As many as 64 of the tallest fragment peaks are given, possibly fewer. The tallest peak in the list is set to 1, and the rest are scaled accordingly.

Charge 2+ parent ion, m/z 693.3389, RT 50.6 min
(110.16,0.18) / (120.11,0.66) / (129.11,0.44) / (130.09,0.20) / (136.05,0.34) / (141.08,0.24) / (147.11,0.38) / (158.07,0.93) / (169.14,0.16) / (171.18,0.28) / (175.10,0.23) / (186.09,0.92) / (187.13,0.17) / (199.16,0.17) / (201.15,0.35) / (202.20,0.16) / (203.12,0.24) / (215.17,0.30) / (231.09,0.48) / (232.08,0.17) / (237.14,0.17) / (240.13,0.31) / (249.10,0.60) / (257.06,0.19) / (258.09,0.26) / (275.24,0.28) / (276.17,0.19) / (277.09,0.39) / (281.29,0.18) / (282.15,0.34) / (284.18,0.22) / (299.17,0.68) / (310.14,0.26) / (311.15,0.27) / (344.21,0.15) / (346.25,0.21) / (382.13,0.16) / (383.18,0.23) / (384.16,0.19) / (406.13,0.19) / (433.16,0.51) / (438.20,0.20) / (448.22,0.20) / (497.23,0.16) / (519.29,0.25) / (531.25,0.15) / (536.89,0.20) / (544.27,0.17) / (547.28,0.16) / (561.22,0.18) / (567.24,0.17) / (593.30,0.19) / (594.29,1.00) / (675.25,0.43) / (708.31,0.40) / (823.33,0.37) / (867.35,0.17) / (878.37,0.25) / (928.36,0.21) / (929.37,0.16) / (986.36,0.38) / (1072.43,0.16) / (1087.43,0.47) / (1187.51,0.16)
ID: NALTYDFQSAQK - 0.99
PTMs: none
Molecular formula: C61H92N16O21
Calculated monoisotopic mass: 1384.6623 Da
Precursor mass error: +0.7 ppm
Intensity explained: 45%
Backbone bonds with an ion: 10 of 11
Precursor neutral mass: 1384.663 Da
Order taken from the database: N1-A2
Identified fragments:
  120.11 imm(F)
  129.11 y1-H2O
  136.05 imm(Y)
  147.11 y1
  158.07 a2
  169.14 b2-NH3
  186.09 b2
  257.06 y2-H2O
  258.09 y2-NH3
  275.24 y2
  282.15 b3-NH3
  299.17 b3
  346.25 y3
  382.13 b4-H2O
  383.18 b4-NH3
  433.16 y4
  544.27 y5-NH3 or y9(2+)
  561.22 y5
  708.31 y6
  823.33 y7
  986.36 y8
  1087.43 y9

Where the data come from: Taxonomy: Salmonella phage SPN3US. Recorded for this sample: material: cells; medium: M9CA medium with glucose. The peptides result from digestion with trypsin. MS/MS acquired on Orbitrap Fusion Lumos. Fragment masses are of low resolution, good to about 0.5 m/z.